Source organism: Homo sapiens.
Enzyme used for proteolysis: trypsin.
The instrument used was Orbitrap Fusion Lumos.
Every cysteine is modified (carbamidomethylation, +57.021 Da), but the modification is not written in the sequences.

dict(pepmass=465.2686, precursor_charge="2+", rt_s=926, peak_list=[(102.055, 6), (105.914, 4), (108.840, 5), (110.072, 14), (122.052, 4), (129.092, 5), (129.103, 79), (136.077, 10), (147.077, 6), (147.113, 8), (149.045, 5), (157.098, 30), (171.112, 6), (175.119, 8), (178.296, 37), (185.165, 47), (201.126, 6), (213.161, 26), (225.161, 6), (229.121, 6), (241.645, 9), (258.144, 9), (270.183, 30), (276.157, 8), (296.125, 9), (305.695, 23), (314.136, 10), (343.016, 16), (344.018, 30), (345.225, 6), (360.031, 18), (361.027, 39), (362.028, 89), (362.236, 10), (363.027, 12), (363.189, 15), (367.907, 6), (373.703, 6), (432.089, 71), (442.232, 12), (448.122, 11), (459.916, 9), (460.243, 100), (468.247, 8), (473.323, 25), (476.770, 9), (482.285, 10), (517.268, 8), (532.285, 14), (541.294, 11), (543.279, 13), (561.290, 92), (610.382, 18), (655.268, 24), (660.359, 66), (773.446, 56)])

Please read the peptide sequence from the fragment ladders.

The precursor appears at m/z 465.2686 with charge 2+; its neutral mass is 928.523 Da.

y series from the C-terminal end, starting value H2O + H+ (19.018):
y1 147.113: +128.095 = K
y2 276.157: +129.044 = E
y3 363.189: +87.032 = S
y4 460.243: +97.054 = P
y5 561.290: +101.047 = T
y6 660.359: +99.069 = V
y7 773.446: +113.087 = L/I
The gap from the last y ion to the whole peptide (MH+) is 156.08, which corresponds to a gap that could be R, or G + V

b ladder as read from the N-terminus, with a proton (1.007) as the base:
b? 157.098: +156.091 = a gap that could be R, or G + V
b? 270.183: +113.085 = L/I

Partial sequence: <156.091>LVTPSEK. Read L as L or I.

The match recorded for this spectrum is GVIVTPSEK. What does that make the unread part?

156.091 Da is GV, whose residues add up to 156.090.
Calculated mass 928.523 Da; observed 928.523 Da.

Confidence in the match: almost certain
Fragment assignments: 102.055 [imm E]; 129.103 [a2]; 147.113 [y1]; 157.098 [b2]; 185.165 [internal VI-28]; 201.126 [internal VT]; 213.161 [internal VI]; 258.144 [y2-18]; 270.183 [b3]; 276.157 [y2]; 296.125 [internal PSE-18]; 314.136 [internal PSE]; 363.189 [y3]; 442.232 [y4-18]; 460.243 [y4]; 543.279 [y5-18]; 561.290 [y5]; 660.359 [y6]; 773.446 [y7]